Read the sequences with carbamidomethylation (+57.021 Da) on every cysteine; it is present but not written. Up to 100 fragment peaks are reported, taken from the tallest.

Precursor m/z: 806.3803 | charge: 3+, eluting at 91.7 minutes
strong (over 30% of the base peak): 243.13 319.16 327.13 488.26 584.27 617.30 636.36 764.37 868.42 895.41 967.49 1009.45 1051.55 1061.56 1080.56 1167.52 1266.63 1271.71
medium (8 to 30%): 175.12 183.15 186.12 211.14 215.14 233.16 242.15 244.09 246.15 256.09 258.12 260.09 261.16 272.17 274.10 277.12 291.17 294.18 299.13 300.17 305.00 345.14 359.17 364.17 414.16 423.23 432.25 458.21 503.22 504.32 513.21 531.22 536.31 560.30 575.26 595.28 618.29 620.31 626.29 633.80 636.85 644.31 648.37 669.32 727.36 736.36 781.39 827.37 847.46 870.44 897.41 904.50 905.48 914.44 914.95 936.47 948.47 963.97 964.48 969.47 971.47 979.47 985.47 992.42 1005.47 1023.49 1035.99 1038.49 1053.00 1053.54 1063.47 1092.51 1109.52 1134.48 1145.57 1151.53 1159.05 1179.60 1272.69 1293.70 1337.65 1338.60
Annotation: 175.12 y1 +R; 246.15 y2 +A; 488.26 y4 +NQ; 617.30 y5 +E; 764.37 y6 +F; 895.41 y7 +M; 1009.45 y8 +N; 1151.53 y10 +AA; 260.09 b3 +SGD; 1038.49 b11; 1167.52 b12 +E; 584.27 b12^2; 633.80 b13^2 +V; 1337.65 b14 +A; 669.32 b14^2; 827.37 b17^2 +ANM; 992.42 y8-NH3; 1063.47 y9-NH3; 1134.48 y10-NH3; 414.16 b5-H2O; 575.26 b12-H2O^2; 242.15 internal VAA; 244.09 internal GDA; 345.14 internal GDAT
Plausible peptides:
#1 SGDATGLDHALEVAANMFENQAR | 0.99
Modified residues: none
Monoisotopic mass: 2416.1077 Da
Error: +4.7 ppm
Intensity explained: 30%
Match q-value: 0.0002

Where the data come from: Enzymatic digestion was performed using trypsin. Acquisition details: instrument Q Exactive HF-X, fragmentation HCD.